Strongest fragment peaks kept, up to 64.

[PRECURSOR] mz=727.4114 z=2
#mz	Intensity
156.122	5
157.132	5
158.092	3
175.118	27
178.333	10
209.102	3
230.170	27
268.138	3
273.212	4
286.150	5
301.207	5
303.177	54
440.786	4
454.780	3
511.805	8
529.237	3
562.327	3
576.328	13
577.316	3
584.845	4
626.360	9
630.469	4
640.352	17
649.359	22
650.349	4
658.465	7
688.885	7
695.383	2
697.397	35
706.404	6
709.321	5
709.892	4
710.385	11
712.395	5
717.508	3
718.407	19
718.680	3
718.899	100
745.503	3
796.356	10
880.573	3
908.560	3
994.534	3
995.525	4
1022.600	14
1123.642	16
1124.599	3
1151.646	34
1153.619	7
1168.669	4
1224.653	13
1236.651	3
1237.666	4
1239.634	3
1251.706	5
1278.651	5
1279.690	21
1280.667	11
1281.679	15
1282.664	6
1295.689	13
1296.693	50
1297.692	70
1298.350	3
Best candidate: [+229.1629]-AK[+229.1629]SYNEQR 99%
Modifications: a TMT 6/10/11-plex tag on the N-terminus and a TMT 6/10/11-plex tag on K2
Chemical formula: C57[13C]8H106N16[15N]2O19
Monoisotopic mass: 1452.8091 Da
Precursor error: -0.6 ppm
Share of listed intensity explained: 52%
Precursor neutral mass: 1452.808 Da
Order not fixed by the main ion series: none
Annotated peaks: y1-NH3+ (158.092), y1+ (175.118), tag ion (230.170), a1+ (273.212), y2-NH3+ (286.150), b1+ (301.207), y2+ (303.177), b4++ (454.780), b5++ (511.805), y4-NH3+ (529.237), b6++ (576.328), y7++ (577.316), a2+ (630.469), b7++ (640.352), b2+ (658.465), y5+ (709.321), a3+ (717.508), precursor-H2O++ (718.407), precursor-NH3++ (718.899), b3+ (745.503), y6+ (796.356), b4+ (908.560), b5+ (1022.600), b6+ (1151.646), y7+ (1153.619), a7+ (1251.706), b7+ (1279.690)

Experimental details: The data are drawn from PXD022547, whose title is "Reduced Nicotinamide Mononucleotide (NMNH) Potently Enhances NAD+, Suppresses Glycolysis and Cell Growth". Derived from Homo sapiens. Sample conditions: material: cultured cells. The proteins had been digested by trypsin. Instrument used: Orbitrap Fusion Lumos. Fragmentation used: HCD.